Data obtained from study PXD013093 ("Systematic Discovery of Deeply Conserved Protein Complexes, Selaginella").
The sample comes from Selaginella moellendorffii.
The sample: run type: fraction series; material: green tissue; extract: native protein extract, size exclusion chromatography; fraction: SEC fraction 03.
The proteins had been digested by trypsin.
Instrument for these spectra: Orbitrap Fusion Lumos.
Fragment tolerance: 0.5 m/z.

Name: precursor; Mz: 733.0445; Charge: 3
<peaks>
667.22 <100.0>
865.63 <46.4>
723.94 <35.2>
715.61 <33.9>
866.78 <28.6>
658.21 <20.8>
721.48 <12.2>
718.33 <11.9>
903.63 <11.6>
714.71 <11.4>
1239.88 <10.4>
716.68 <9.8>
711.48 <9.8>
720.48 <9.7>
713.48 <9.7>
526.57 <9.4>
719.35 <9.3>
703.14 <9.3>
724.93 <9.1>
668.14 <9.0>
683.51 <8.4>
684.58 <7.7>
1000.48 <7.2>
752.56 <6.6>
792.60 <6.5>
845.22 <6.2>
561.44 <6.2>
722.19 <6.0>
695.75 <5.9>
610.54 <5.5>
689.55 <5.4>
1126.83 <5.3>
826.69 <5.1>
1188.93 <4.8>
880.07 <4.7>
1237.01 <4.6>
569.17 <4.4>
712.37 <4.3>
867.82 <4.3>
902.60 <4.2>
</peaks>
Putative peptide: unassigned